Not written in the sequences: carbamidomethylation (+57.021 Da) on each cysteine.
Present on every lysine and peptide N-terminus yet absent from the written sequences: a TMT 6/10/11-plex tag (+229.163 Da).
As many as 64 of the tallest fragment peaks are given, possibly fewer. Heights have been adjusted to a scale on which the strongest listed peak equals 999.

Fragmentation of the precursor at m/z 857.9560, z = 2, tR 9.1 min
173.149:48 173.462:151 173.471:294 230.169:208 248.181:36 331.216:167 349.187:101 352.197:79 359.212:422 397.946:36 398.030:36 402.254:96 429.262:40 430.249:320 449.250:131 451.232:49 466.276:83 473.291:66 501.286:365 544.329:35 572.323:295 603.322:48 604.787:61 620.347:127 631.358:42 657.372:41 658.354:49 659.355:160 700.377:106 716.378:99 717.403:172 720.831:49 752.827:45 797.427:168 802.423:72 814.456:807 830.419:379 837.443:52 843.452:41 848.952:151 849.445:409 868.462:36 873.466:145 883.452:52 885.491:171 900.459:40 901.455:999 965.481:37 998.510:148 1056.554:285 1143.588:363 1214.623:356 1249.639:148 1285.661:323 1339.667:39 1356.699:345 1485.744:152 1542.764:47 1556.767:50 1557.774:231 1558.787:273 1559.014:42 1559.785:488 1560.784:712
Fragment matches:
230.169: cleaved tag
331.216: a1
349.187: internal-PPPG
352.197: y3-17
359.212: b1
402.254: a2
430.249: b2
449.250: y4-17
466.276: y4
473.291: a3
501.286: b3
544.329: a4
572.323: b4
603.322: y6-17
620.347: y6
631.358: a5
659.355: b5
700.377: y7-17
716.378: b6
717.403: y7
797.427: y8-17
802.423: a7
814.456: y8
830.419: b7
848.952: p-18^2+
849.445: p-17^2+
868.462: y9-17
873.466: a8
883.452: b8-18
885.491: y9
901.455: b8
998.510: b9
1056.554: y11
1143.588: y12
1214.623: y13
1249.639: b12
1285.661: y14
1339.667: y15-17
1356.699: y15
Rank 1: EAAASGNAPPPGPPPR [99%]
Mods: only the fixed ones
Calculated mass: 1713.9001 Da
Mass error: -1.6 ppm
Matched intensity: 73%
Taxon: Chaetomium thermophilum
Measured neutral mass: 1713.897 Da
Order not shown by the fragments: P11-G12, P13-R16

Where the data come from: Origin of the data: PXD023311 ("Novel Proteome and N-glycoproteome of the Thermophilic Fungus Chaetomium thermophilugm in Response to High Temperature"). Sample from Thermochaetoides thermophila. The sample: strain: CGMCC 3.17990; material: mycelium; medium: CCM medium; time: 3 days growth; temperature: 30, 50 and 55 °C mixed in one TMT set; fraction: 10. Proteolytic enzyme: trypsin. Setup: Q Exactive Plus, HCD.